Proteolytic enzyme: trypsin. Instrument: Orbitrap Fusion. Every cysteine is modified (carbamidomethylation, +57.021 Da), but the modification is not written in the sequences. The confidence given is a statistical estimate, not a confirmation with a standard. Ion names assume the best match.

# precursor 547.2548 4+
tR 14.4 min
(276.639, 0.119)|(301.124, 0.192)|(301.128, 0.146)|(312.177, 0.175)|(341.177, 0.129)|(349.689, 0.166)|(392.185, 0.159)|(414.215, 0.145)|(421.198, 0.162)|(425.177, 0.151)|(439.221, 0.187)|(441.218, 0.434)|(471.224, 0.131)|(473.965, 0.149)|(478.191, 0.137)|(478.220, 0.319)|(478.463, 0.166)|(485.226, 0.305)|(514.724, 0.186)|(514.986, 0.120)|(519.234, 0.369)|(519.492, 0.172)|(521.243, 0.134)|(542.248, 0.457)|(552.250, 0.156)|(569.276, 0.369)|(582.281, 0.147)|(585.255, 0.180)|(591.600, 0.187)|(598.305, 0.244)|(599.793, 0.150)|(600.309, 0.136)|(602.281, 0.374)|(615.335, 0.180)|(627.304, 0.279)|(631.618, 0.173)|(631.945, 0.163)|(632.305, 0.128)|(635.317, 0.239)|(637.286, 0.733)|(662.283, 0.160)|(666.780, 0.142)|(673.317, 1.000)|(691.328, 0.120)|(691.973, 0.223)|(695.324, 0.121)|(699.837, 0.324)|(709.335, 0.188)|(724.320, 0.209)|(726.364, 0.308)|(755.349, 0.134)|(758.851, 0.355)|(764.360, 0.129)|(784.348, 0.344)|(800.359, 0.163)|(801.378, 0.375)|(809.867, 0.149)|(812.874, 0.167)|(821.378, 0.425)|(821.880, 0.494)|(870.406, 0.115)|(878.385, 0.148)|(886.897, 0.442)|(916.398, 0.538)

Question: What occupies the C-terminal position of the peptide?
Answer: That is arginine (R).

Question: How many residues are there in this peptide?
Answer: The peptide is 18 residues long.

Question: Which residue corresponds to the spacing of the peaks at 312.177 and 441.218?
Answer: The step is 129.041; glutamate (E) has residue mass 129.043 and matches it.

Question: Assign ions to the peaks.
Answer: 312.177 y2, 441.218 y3, 569.276 y4, 870.406 y7, 471.224 y8(2+), 599.793 y10(2+), 635.317 y11(2+), 699.837 y12(2+), 764.360 y13(2+), 821.378 y14(2+), 886.897 y15(2+), 591.600 y15(3+), 637.286 y16(3+), 478.220 y16(4+), 414.215 b3, 758.851 b13(2+), 552.250 y4-NH3, 691.328 y12-NH3(2+), 755.349 y13-H2O(2+), 812.874 y14-NH3(2+), 878.385 y15-NH3(2+), 800.359 b14-H2O(2+), 821.880 y14(2+) iso1

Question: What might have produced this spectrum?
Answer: IYHMNEEATRAEATQEHR (0.99)